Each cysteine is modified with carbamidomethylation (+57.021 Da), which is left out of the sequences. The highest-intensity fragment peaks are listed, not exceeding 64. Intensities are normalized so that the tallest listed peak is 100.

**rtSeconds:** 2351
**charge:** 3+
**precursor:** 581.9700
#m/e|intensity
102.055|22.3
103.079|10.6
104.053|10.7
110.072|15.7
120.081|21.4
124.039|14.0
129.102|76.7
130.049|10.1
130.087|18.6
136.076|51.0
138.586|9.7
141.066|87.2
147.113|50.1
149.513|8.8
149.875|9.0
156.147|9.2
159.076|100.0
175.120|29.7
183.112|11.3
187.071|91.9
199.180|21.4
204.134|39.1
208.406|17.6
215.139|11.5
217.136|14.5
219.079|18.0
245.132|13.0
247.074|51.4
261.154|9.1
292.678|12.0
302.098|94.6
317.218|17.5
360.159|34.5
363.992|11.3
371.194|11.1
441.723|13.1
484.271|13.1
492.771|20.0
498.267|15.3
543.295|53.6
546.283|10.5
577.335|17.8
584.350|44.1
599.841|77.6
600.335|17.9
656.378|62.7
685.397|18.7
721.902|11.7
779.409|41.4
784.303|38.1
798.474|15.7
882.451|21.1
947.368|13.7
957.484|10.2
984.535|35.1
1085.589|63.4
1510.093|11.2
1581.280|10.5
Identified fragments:
m/z 147.113: y1
m/z 204.134: y2
m/z 317.218: y3
m/z 577.335: y5
m/z 984.535: y9
m/z 492.771: y9++
m/z 1085.589: y10
m/z 543.295: y10++
m/z 599.841: y11++
m/z 656.378: y12++
m/z 721.902: y13++
m/z 779.409: y14++
m/z 187.071: b2
m/z 302.098: b3
m/z 129.102: y1-H2O
m/z 130.087: y1-NH3
m/z 159.076: a2
m/z 215.139: IT internal
m/z 217.136: ML-CO internal
m/z 219.079: DM-CO internal
m/z 245.132: ML internal
m/z 247.074: DM internal
m/z 360.159: DML internal
m/z 102.055: imm E
m/z 104.053: imm M
m/z 110.072: imm H
m/z 136.076: imm Y
Sequence: GEDMLITGGRHPYLGK
Confidence in the match: probable
Precursor error: +6.2 ppm
Matched intensity: 67%
Backbone bonds with an ion: 10 of 15
Protein match: Aldehyde oxidase (AOX1, Q06278)
Protein positions: 839-854
Taxon: Homo sapiens
Neutral mass: 1742.888 Da
Order not shown by the fragments: G1-E2, G8-H11, P12-Y13

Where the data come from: Source organism: Homo sapiens. Experimental condition: run type: fraction series; material: kidney cortex biopsy, pooled; fraction: gel slice 06. Protease for the digest: trypsin. Mass spectrometer used: Q Exactive HF.